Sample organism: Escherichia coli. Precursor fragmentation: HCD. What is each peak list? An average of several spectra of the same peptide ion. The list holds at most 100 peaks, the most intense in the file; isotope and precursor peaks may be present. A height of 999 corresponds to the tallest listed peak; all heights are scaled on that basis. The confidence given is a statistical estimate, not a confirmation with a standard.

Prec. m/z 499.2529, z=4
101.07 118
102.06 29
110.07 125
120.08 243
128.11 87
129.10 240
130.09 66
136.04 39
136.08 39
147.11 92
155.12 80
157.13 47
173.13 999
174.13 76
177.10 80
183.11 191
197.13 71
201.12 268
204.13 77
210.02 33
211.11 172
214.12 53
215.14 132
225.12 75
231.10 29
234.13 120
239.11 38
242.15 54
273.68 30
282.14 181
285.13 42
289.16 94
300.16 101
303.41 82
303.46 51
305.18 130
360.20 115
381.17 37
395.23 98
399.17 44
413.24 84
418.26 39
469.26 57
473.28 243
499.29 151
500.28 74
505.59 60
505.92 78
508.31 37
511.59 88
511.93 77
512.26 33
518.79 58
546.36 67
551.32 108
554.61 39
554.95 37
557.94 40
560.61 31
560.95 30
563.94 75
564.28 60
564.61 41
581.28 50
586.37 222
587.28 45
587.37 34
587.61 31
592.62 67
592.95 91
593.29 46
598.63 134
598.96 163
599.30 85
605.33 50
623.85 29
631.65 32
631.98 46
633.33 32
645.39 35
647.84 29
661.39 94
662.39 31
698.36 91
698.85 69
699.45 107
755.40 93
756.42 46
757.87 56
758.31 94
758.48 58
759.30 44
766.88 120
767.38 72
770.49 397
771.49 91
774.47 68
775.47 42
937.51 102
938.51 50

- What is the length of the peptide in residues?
  Length: 17 residues.

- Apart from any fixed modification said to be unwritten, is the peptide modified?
  Yes. Modification list: dioxidation on M10.

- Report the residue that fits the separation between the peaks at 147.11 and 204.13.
  Measured gap 57.02 versus residue mass 57.02: a match to glycine (G).

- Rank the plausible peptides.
  TVNFHTEEVM[Dioxidation]LDKITGK
Assignment confidence: 0.99
Next best: nothing close

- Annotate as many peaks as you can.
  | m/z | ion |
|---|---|
| 102.06 | imm. E |
| 110.07 | imm. H |
| 120.08 | imm. F |
| 129.10 | y1-H2O |
| 130.09 | y1-NH3 |
| 147.11 | y1 |
| 173.13 | a2 |
| 174.13 | a2+i |
| 183.11 | b2-H2O |
| 197.13 | int. IT-H2O |
| 201.12 | b2 |
| 204.13 | y2 |
| 214.12 | int. VN |
| 215.14 | int. IT |
| 231.10 | int. TE |
| 239.11 | int. HT |
| 273.68 | y5^2 |
| 285.13 | int. FH |
| 300.16 | b5^2 |
| 305.18 | y3 |
| 399.17 | int. NFH |
| 418.26 | y4 |
| 469.26 | y8^2 |
| 511.59 | y13^3 |
| 511.93 | y13^3+i |
| 512.26 | y13^3+2i |
| 518.79 | y9^2 |
| 546.36 | y5 |
| 560.61 | y14^3 |
| 560.95 | y14^3+i |
| 563.94 | b14^3 |
| 564.28 | b14^3+i |
| 564.61 | b14^3+2i |
| 581.28 | b5-H2O |
| 598.63 | y15^3 |
| 598.96 | y15^3+i |
| 599.30 | y15^3+2i |
| 631.65 | y16^3 |
| 631.98 | y16^3+i |
| 647.84 | y11^2 |
| 661.39 | y6 |
| 662.39 | y6+i |
| 698.36 | y12^2 |
| 698.85 | y12^2+i |
| 757.87 | y13-H2O^2 |
| 766.88 | y13^2 |
| 767.38 | y13^2+i |
| 774.47 | y7 |
| 775.47 | y7+i |
| 937.51 | y8 |
| 938.51 | y8+i |

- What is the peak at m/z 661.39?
  That's y6 at m/z 661.39, in other words the last 6 residues (DKITGK), charge 1+.

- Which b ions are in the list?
  b2, b5 and b14.

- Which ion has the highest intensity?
  The signal at m/z 173.13 corresponds to a2, namely the first 2 residues (TV), charge 1+, minus CO.